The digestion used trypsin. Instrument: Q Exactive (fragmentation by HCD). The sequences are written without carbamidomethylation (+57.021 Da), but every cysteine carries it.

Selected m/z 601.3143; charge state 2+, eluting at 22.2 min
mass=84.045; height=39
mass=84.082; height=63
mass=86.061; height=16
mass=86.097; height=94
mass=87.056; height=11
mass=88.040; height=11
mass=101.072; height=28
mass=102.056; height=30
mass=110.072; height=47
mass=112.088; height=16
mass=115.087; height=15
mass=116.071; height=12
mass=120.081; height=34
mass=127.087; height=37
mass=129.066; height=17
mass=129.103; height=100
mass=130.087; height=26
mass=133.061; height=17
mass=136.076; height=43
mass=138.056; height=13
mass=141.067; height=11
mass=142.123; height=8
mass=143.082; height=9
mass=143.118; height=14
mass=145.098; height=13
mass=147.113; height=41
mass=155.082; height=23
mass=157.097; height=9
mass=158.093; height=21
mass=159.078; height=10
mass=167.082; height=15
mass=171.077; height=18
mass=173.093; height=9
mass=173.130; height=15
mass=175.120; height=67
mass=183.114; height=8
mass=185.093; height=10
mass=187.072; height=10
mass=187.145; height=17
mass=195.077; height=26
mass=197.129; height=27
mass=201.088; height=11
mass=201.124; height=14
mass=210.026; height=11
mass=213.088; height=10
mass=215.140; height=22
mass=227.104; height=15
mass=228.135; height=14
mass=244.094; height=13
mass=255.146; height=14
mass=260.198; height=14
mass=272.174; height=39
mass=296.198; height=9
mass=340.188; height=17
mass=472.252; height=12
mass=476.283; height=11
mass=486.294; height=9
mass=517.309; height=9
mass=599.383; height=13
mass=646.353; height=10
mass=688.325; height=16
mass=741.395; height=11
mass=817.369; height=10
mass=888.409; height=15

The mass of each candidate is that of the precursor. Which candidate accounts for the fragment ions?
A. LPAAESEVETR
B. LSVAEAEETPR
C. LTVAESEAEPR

The answer is C.

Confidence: secure, 99%
Identified fragments:
ion	m/z
Imm-E-H2O	84.05
Imm-L/I	86.10
Imm-E	102.06
Imm-R-NH3	112.09
y1-NH3	158.09
y1	175.12
a2	187.15
b2-H2O	197.13
b2	215.14
y2-NH3	255.15
y2	272.17
b3-H2O	296.20
y4	472.25
y6	688.33
y7	817.37
y8	888.41